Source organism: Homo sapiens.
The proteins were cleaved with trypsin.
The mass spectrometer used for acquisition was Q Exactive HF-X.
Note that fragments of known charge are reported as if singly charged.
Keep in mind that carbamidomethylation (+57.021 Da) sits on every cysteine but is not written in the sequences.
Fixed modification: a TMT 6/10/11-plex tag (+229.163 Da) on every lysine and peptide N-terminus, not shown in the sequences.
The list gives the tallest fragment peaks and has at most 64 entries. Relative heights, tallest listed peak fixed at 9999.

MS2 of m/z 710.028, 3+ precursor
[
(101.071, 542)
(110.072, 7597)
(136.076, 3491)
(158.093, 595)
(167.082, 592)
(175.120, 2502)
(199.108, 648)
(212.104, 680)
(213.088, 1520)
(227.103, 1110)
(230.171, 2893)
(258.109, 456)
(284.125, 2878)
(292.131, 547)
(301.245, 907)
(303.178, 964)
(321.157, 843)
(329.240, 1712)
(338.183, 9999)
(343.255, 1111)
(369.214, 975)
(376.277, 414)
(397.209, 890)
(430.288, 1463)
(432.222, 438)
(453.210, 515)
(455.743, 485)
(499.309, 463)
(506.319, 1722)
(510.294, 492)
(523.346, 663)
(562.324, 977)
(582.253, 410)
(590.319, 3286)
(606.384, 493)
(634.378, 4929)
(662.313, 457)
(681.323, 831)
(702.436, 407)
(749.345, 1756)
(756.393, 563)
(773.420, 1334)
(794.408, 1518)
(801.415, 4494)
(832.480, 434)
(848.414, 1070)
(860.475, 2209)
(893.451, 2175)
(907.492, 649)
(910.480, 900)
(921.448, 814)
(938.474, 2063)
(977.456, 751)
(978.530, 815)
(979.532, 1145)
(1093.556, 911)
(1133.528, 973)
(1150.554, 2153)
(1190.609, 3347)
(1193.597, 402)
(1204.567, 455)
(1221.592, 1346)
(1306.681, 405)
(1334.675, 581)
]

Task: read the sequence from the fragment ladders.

Charge 3+ and m/z 710.028 put the neutral mass of the precursor at 2127.062 Da.

y series from the C-terminal end, starting value H2O + H+ (19.018):
y1 175.120: +156.102 = R
y2 338.183: +163.063 = Y
y3 453.210: +115.027 = D
y4 582.253: +129.043 = E
y5 681.323: +99.070 = V
y6 794.408: +113.085 = L/I
y7 907.492: +113.084 = L/I
y8 978.530: +71.038 = A
y9 1093.556: +115.026 = D
y10 1190.609: +97.053 = P
The last y ion falls 937.46 short of MH+, which corresponds to an unread stretch

b-ion series, N-terminus onward, starting at 1.007 (a proton):
b1 329.240: +328.233 = V with the terminal +229.16
b2 430.288: +101.048 = T
b3 590.319: +160.031 = C(+57.02)
b5 801.415: +211.096 = a gap (could be N + P, in either order)
b6 938.474: +137.059 = H
b8 1150.554: +212.080 = a gap (could be D + P, in either order)
b9 1221.592: +71.038 = A
b10 1334.675: +113.083 = L/I

What the steps support is VTC<211.096>HPDALLVEDYR; they leave the rest open. Each L may be isoleucine.

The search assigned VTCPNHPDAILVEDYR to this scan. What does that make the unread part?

PN weighs 211.096, for the gap of 211.096.
The whole peptide comes to 2127.062 Da, against 2127.062 measured.

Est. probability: 99%
Ion assignments: 175.120: y1, 338.183: y2, 453.210: y3, 582.253: y4, 681.323: y5, 794.408: y6, 907.492: y7, 978.530: y8, 1093.556: y9, 1190.609: y10, 329.240: b1, 430.288: b2, 590.319: b3, 801.415: b5, 938.474: b6, 1150.554: b8, 1221.592: b9, 1334.675: b10, 158.093: y1-17, 321.157: y2-17, 921.448: b6-17, 1133.528: b8-17, 1204.567: b9-17, 301.245: a1, 562.324: a3, 773.420: a5, 910.480: a6, 1193.597: a9, 1306.681: a10, 212.104: int. PN, 213.088: int. PD, 284.125: int. PDA, 397.209: int. PDAI, 510.294: int. PDAIL, 110.072: imm. H, 136.076: imm. Y, 230.171: whole tag